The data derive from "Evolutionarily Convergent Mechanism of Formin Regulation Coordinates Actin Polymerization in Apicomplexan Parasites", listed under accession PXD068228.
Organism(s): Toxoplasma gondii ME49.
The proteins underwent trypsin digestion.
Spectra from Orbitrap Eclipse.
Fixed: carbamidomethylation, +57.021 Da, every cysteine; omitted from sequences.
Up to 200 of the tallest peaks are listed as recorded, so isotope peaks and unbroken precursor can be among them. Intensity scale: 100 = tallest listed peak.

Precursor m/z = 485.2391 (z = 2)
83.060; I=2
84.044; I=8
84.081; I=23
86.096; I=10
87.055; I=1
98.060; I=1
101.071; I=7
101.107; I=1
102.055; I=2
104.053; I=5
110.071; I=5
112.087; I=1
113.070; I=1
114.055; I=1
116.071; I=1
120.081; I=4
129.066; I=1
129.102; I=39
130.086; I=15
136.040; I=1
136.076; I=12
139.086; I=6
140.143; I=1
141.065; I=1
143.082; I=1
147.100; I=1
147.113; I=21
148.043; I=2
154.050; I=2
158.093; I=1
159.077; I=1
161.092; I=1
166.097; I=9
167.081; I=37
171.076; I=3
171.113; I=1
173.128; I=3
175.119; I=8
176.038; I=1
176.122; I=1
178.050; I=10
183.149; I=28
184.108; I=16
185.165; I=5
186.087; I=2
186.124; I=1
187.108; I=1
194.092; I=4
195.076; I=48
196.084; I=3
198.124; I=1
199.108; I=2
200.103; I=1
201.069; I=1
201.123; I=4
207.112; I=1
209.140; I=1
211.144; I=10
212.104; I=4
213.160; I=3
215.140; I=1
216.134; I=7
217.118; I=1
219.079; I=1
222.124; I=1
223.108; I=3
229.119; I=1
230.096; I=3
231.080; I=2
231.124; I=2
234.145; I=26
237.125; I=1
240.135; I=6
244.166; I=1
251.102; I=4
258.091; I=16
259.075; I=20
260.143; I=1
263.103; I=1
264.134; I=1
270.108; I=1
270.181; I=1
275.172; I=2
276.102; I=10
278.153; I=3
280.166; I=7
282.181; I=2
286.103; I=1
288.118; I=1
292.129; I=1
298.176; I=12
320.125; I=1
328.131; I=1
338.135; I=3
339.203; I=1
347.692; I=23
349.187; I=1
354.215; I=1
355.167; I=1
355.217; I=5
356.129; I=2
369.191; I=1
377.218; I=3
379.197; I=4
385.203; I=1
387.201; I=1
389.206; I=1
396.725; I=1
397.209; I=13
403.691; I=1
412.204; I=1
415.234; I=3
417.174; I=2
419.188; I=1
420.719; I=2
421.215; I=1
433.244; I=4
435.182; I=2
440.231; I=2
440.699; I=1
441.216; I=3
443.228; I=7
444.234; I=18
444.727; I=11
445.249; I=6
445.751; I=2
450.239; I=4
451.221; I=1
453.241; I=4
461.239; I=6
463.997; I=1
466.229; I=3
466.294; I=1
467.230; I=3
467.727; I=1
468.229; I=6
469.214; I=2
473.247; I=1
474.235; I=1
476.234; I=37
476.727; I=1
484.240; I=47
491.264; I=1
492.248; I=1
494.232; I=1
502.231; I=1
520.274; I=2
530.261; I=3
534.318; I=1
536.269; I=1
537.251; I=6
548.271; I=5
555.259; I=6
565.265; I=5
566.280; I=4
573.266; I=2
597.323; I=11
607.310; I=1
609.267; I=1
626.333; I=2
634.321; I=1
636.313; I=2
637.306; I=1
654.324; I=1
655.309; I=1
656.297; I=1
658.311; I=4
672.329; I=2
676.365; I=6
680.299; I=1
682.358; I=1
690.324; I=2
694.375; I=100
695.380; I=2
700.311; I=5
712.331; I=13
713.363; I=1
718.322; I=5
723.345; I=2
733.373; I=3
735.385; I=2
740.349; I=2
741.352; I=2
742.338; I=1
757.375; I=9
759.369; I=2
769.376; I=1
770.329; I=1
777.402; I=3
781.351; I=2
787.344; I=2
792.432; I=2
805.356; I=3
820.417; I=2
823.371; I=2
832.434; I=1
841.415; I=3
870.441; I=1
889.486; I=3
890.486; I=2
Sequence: QM[Oxidation]PISYSK [near certain]
Molecular formula: C42H68N10O14S
Monoisotopic mass: 968.4637 Da
Precursor mass error: -0.1 ppm
Explained intensity: 53%
Bond coverage: 6 of 7
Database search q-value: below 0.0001
Source protein: 2-oxoisovalerate dehydrogenase subunit alpha (TGME49_239490, S8GG59)
Location: 312-319
Annotation:
m/z 84.044: immonium Q-NH3
m/z 84.081: immonium K-NH3
m/z 86.096: immonium L/I
m/z 101.071: a1
m/z 101.107: immonium K
m/z 104.053: immonium M
m/z 129.102: y1-H2O
m/z 130.086: y1-NH3
m/z 136.076: immonium Y
m/z 147.113: y1
m/z 173.128: int IS-CO
m/z 183.149: int PI-CO
m/z 201.123: int IS
m/z 211.144: int PI
m/z 212.104: b2-CH4SO
m/z 216.134: y2-H2O
m/z 217.118: y2-NH3
m/z 223.108: int SY-CO
m/z 234.145: y2
m/z 251.102: int SY
m/z 258.091: b2-H2O
m/z 259.075: b2-NH3
m/z 276.102: b2
m/z 280.166: int PIS-H2O
m/z 298.176: int PIS
m/z 320.125: int SYS-H2O
m/z 338.135: int SYS
m/z 347.692: y6 2+
m/z 356.129: b3-NH3
m/z 379.197: y3-H2O
m/z 397.209: y3
m/z 412.204: y7-H2O 2+
m/z 451.221: int ISYS
m/z 453.241: prec-CH4SO 2+
m/z 461.239: int PISY
m/z 466.229: y4-H2O
m/z 468.229: b4-H2O
m/z 469.214: b4-NH3
m/z 476.234: prec-H2O 2+
m/z 476.727: prec-NH3 2+
m/z 548.271: int PISYS
m/z 555.259: b5-H2O
m/z 573.266: b5
m/z 597.323: y5
m/z 676.365: y6-H2O
m/z 694.375: y6
m/z 695.380: y6 13C
m/z 718.322: b6-H2O
m/z 759.369: b7-CH4SO
m/z 805.356: b7-H2O
m/z 823.371: b7
m/z 841.415: y7